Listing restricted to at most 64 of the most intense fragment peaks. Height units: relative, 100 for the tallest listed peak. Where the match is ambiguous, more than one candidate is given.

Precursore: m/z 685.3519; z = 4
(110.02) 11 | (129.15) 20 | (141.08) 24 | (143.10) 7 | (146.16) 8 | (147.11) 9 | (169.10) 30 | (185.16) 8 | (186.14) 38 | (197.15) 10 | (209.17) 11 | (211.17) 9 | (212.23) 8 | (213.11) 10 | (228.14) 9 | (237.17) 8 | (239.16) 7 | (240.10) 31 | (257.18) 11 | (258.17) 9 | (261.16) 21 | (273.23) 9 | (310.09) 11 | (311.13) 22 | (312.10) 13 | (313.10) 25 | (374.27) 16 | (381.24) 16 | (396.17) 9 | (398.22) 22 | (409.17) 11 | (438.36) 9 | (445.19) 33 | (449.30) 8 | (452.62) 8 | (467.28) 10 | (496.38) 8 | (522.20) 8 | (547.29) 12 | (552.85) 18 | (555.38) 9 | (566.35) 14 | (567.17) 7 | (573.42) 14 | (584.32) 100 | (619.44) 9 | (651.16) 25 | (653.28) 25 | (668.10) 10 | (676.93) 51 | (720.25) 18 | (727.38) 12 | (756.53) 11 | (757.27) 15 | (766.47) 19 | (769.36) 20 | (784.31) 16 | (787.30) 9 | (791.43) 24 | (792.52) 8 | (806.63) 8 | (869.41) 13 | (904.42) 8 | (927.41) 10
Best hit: ANSGLSMESIHVPDPVISIAM[Oxidation]KPSNK (prob. 99%)
Modifications: oxidation on M21 | Chemical formula: C117H196N32O39S2 | Precursor error: +0.2 ppm | Explained intensity: 29%
Fragment annotation:
110.02 H immonium
129.15 y1-H2O
147.11 y1
169.10 b2-NH3
186.14 b2
261.16 y2
273.23 b3
313.10 b4-NH3
445.19 y4
555.38 y5-H2O or b11-H2O^2
573.42 y5
720.25 y6 or b14^2
757.27 y14^2
791.43 y7
792.52 y7+i
806.63 y15^2
904.42 y8

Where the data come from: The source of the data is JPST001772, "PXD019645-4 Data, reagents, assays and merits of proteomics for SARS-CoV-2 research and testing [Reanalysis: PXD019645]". Cell lysates digested, fractionated, analysed by LC-MS/MS on an Orbitrap Fusion Lumos. Enzyme: trypsin. The mass spectrometer was Orbitrap Fusion Lumos. Expect fragment mass errors of up to 0.5 m/z.